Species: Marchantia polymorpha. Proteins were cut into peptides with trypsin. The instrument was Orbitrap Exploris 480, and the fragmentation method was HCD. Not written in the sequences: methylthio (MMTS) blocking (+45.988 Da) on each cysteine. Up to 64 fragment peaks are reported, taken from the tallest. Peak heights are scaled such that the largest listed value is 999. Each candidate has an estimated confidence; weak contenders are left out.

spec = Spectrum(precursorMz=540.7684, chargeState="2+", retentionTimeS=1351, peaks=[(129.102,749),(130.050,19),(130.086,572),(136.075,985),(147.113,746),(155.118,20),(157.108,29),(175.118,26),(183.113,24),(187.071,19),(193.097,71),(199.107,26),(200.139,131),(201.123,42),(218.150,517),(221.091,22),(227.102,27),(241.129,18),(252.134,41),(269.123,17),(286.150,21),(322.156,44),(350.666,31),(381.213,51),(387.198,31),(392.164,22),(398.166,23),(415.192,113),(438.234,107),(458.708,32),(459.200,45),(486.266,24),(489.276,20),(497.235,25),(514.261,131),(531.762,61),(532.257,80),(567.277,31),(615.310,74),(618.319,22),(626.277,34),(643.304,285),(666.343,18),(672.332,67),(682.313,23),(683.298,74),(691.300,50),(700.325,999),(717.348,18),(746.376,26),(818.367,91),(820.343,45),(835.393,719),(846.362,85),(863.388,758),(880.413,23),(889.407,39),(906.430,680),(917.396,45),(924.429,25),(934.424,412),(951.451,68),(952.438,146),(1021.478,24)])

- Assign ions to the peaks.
  147.11 y1 +K, 218.15 y2 +A, 381.21 y3 +Y, 438.23 y4 +G, 567.28 y5 +E, 666.34 y6 +V, 924.43 y8 +EE, 286.15 b2 +RE, 415.19 b3 +E, 514.26 b4 +V, 643.30 b5 +E, 322.16 b5^2, 700.33 b6 +G, 350.67 b6^2, 863.39 b7 +Y, 934.42 b8 +A, 129.10 y1-H2O, 130.09 y1-NH3, 200.14 y2-H2O, 201.12 y2-NH3, 269.12 b2-NH3, 398.17 b3-NH3, 497.24 b4-NH3, 626.28 b5-NH3, 682.31 b6-H2O, 683.30 b6-NH3, 846.36 b7-NH3, 917.40 b8-NH3, 458.71 b8-H2O^2, 459.20 b8-NH3^2, 387.20 a3, 486.27 a4, 615.31 a5, 672.33 a6, 835.39 a7, 906.43 a8, 531.76 precursor-H2O^2, 532.26 precursor-NH3^2, 187.07 EG internal, 193.10 GY-CO internal, 221.09 GY internal, 136.08 Y immonium

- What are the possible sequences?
  REEVEGYAK
Conf.: almost certain, 99%

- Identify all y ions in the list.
  y1, y2, y3, y4, y5, y6 and y8.

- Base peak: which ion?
  The peak at m/z 700.325 is assigned to b6, which represents the first 6 residues (REEVEG), charge 1+.

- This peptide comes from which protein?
  Serine hydroxymethyltransferase (AXG93_3384s1220, A0A176WEH5), residues 500 to 508.